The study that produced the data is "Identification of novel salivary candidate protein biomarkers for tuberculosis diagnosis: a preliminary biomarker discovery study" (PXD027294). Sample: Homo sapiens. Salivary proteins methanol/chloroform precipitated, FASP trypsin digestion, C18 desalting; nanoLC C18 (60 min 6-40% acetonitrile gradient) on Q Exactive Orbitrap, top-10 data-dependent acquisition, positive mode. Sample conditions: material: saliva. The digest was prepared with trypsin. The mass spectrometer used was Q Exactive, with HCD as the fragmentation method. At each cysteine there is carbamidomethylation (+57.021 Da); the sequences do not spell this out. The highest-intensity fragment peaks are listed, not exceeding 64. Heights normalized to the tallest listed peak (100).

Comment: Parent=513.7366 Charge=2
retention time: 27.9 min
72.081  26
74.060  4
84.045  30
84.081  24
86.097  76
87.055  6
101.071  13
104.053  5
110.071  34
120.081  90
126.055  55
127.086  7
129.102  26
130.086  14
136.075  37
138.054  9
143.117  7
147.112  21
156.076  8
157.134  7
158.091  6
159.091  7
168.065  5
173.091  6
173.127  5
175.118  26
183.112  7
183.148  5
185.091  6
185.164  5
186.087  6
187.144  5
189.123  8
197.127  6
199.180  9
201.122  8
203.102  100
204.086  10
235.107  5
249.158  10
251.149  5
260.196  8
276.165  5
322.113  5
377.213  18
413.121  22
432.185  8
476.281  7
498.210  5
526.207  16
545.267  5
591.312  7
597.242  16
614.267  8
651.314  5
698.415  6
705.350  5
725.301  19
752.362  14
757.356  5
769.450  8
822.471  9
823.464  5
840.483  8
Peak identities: y2 +PS = 203.102 | b3 +DCH = 413.121 | b4 +L = 526.207 | b5 +A = 597.242 | b6 +Q = 725.301 | y2-H2O = 185.091 | a4 = 498.210 | imm V = 72.081 | imm Q-NH3 = 84.045 | imm L/I = 86.097 | imm Q = 101.071 | imm H = 110.071
Best match: DCHLAQVPS
Estimated probability: 98%
Competing matches: n/a
Formula: C42H67N13O15S; Monoisotopic mass: 1025.4600 Da; Mass error: -1.3 ppm; Share of listed intensity explained: 38%; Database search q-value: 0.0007; From protein: Serotransferrin (TF, P02787); Position in protein: 259-267; Order not shown by the fragments: D1-H3, P8-S9